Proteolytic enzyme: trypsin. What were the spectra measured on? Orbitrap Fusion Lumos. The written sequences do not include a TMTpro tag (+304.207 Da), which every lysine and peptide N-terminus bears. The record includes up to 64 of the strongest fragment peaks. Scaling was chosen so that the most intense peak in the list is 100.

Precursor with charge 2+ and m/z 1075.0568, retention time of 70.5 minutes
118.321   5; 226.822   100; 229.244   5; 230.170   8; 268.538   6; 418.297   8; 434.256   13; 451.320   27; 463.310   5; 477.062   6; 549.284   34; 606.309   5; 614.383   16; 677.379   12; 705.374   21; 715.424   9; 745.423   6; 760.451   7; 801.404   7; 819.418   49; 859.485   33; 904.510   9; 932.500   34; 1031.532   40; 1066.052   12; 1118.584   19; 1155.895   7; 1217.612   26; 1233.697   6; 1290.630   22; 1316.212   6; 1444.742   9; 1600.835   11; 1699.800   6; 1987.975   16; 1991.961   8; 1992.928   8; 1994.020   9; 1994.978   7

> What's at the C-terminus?
It is lysine (K).

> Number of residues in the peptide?
Residue count: 14.

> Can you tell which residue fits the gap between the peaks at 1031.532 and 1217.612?
Subtraction gives 186.080, which matches the residue mass of tryptophan (W) (186.079).

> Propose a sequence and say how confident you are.
1. EDGVNIWGDGSTYK (prob. 0.99)

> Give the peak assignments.
b1: 434.256
y1: 451.320
b2: 549.284
b3: 606.309
y2: 614.383
a4: 677.379
b4: 705.374
b5-H2O: 801.404
b5: 819.418
y5: 859.485
a6: 904.510
b6: 932.500
y7: 1031.532
parent-H2O^2: 1066.052
b7: 1118.584
y8: 1217.612
b9: 1290.630
y10: 1444.742
y12: 1600.835

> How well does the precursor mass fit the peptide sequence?
Computed m/z 1075.0565, giving +0.3 ppm error.

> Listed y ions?
y1, y2, y5, y7, y8, y10 and y12.

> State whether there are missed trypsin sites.
No.